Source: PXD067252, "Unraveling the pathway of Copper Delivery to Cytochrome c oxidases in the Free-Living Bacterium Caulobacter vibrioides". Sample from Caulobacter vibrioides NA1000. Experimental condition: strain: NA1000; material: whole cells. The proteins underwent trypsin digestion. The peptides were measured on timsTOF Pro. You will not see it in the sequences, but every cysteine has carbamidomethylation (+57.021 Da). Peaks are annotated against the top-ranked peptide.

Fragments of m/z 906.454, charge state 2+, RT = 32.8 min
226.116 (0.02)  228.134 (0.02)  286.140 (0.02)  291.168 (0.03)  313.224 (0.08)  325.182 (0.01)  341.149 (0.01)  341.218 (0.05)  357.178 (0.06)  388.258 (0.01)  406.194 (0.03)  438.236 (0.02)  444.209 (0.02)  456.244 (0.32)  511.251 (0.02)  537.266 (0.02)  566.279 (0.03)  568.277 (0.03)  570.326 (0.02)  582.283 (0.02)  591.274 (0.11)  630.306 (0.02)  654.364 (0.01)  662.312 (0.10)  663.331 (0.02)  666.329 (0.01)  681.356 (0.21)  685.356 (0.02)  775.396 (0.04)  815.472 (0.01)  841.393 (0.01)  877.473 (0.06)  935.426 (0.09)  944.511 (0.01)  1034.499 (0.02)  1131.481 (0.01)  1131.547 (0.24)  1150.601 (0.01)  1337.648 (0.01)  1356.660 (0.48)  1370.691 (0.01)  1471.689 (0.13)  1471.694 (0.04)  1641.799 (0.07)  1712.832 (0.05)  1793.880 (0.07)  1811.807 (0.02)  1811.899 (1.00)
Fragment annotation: 291.168 [y3 +SGK]; 406.194 [y4 +D]; 591.274 [y6 +GQ]; 662.312 [y7 +A]; 775.396 [y8 +I]; 935.426 [y9 +C]; 1034.499 [y10 +V]; 1131.547 [y11 +P]; 566.279 [y11^2+]; 630.306 [y12^2+ +Q]; 1356.660 [y13 +P]; 1471.689 [y14 +D]; 1641.799 [y16 +GI]; 1712.832 [y17 +A]; 228.134 [b3 +VAG]; 341.218 [b4 +I]; 456.244 [b5 +D]; 681.356 [b7 +PQ]; 877.473 [b9 +PV]; 1150.601 [b11 +CI]; 438.236 [b5-H2O]; 313.224 [a4]; 1811.899 [precursor]; 286.140 [internal GID]
Proposed peptide: VAGIDPQPVCIAGQDSGK
Probability correct: 99%
Close rivals: n/a
Modified residues: only the fixed ones | Theoretical neutral mass: 1810.8883 Da | Share of listed intensity explained: 87% | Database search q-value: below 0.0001 | Protein: Vegetatible incompatibility protein HET-E-1 (CCNA_00326, A0A0H3C517) | Position in protein: 267-284 | Taxon: Caulobacter vibrioides
Probable second peptide in the scan: QDISPQQAEALNEQLK (2+), giving 357.178 [b3]; 388.258 [y3]; 444.209 [b4]; 944.511 [y8]